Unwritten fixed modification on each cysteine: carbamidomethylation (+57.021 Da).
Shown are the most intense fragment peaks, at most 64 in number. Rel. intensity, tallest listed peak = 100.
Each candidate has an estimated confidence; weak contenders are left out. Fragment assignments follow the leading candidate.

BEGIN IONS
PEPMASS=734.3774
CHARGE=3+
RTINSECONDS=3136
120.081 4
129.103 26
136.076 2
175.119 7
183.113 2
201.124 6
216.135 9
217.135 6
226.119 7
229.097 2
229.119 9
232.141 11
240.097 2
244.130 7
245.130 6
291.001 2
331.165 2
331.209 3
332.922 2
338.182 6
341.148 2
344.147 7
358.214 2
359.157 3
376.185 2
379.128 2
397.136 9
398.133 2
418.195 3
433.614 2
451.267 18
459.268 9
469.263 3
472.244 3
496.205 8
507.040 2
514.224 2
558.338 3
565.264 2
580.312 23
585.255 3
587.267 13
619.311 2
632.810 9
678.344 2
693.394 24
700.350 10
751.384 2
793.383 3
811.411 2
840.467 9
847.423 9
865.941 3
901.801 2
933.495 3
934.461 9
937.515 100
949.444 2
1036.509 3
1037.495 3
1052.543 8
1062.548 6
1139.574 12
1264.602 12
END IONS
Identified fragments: 175.12 [y1]; 338.18 [y2]; 451.27 [y3]; 580.31 [y4]; 693.39 [y5]; 840.47 [y6]; 937.52 [y7]; 469.26 [y7 2+]; 1052.54 [y8]; 1139.57 [y9]; 751.38 [y12 2+]; 229.12 [b2]; 344.15 [b3]; 472.24 [b4]; 587.27 [b5]; 700.35 [b6]; 847.42 [b7]; 934.46 [b8]; 1062.55 [b9]; 1264.60 [b11]; 632.81 [b11 2+]; 811.41 [b14 2+]; 201.12 [a2]; 216.14 [SK internal]; 217.14 [PF-CO internal]; 244.13 [DK internal]; 245.13 [PF internal]; 358.21 [PFL internal]; 359.16 [DDK internal]; 376.19 [DLF internal]; 418.20 [SKSD internal]; 120.08 [imm(F)]; 136.08 [imm(Y)]
Shortlist:
- LDDKDLFSKSDPFLELYR - 0.99
Modified residues: none
Monoisotopic mass: 2200.1052 Da
Mass error: +2.3 ppm
Explained intensity: 73%
Cleavages seen: 16 of 17
Protein: Copine-7 (CPNE7, Q9UBL6)
Location: 241-258
Order not shown by the fragments: L1-D2

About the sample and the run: Species sampled: Homo sapiens. Digest: trypsin. Fragmentation technique: HCD.